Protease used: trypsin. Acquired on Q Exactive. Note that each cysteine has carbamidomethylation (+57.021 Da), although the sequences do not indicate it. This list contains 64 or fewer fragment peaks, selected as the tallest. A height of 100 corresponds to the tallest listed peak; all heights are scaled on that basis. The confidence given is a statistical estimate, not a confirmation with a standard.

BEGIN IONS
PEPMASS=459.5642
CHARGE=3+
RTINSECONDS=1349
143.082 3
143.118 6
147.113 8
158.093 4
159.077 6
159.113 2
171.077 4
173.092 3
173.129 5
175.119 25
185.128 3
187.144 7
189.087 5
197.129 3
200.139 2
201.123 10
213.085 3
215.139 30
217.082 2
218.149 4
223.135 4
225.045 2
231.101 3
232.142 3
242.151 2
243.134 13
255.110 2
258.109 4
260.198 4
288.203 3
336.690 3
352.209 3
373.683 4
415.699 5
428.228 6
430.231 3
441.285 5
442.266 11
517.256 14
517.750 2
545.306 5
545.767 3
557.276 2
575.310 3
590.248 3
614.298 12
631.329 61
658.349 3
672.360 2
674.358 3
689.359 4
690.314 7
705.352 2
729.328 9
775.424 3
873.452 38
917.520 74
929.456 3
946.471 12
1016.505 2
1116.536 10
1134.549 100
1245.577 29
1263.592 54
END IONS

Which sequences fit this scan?
IETSSLDGENRR - 99%

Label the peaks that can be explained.
175.119: y1
223.135: y3(2+)
373.683: y6(2+)
946.471: y8
517.256: y9(2+)
1134.549: y10
1263.592: y11
243.134: b2
631.329: b6
158.093: y1-NH3
557.276: y4-NH3
614.298: y5-NH3
729.328: y6-NH3
1116.536: y10-H2O
1245.577: y11-H2O
215.139: a2
171.077: internal-TS-H2O
173.129: internal-SL-CO
189.087: internal-TS
201.123: internal-SL

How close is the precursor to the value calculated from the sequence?
With a calculated m/z of 459.5637, the error comes to +1.2 ppm.

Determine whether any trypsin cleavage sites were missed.
1, located after R11.

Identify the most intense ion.
That's y10 at m/z 1134.549, in other words the last 10 residues (TSSLDGENRR), charge 1+.